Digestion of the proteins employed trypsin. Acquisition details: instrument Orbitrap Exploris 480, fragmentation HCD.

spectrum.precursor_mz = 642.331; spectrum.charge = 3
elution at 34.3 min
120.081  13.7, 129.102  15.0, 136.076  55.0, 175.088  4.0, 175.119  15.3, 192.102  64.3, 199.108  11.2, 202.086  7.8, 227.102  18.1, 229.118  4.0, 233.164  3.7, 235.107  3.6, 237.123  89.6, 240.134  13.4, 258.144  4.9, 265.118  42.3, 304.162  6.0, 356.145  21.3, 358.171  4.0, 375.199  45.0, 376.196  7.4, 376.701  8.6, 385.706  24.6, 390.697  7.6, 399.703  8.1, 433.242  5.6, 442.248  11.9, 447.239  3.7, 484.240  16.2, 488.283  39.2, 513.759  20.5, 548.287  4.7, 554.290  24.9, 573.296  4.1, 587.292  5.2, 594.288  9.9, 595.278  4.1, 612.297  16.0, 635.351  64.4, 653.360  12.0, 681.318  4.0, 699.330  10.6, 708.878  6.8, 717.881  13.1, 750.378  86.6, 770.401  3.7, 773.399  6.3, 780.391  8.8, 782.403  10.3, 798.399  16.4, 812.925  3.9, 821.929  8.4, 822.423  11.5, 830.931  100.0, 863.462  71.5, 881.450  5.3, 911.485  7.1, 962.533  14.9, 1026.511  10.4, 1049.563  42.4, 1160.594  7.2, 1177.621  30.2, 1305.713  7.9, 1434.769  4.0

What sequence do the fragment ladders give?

The 3+ precursor ion, m/z 642.331, has neutral mass 1923.971 Da.

Series: y; read from: C-terminus; start: water plus a proton (19.018):
y1 175.119: +156.101 = R
y2 304.162: +129.043 = E
y3 375.199: +71.037 = A
y4 488.283: +113.084 = L/I
y5 635.351: +147.068 = F
y6 750.378: +115.027 = D
y7 863.462: +113.084 = L/I
y8 962.533: +99.071 = V
y9 1049.563: +87.030 = S
y10 1177.621: +128.058 = Q
y11 1305.713: +128.092 = K
y12 1434.769: +129.056 = E
The last y ion falls 490.21 short of MH+, which corresponds to an unread stretch

Together the steps give {490.21}EKQSVLDFLAER, with each open stretch written as its mass. L stands for leucine or isoleucine, which have the same mass.

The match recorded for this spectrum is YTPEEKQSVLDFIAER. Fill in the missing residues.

490.21 Da is YTPE, whose residues add up to 490.206.
Peptide mass: 1923.958 Da (calculated).

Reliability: 99%
Ion assignments: imm F at 120.081 | imm Y at 136.076 | y1 at 175.119 | internal TP at 199.108 | internal PE at 227.102 | internal LD at 229.118 | a2 at 237.123 | internal EK-H2O at 240.134 | internal EK at 258.144 | b2 at 265.118 | y2 at 304.162 | internal PEE at 356.145 | y3-NH3 at 358.171 | y3 at 375.199 | internal PEEK at 484.240 | y4 at 488.283 | y14+++ at 554.290 | internal PEEKQ at 612.297 | y5 at 635.351 | y11++ at 653.360 | internal PEEKQS at 699.330 | y12-H2O++ at 708.878 | y12++ at 717.881 | y6 at 750.378 | y13-H2O++ at 773.399 | y13++ at 782.403 | y14-H2O++ at 821.929 | y14-NH3++ at 822.423 | y14++ at 830.931 | y7 at 863.462 | y15++ at 881.450 | y8 at 962.533 | y9 at 1049.563 | y10-NH3 at 1160.594 | y10 at 1177.621 | y11 at 1305.713 | y12 at 1434.769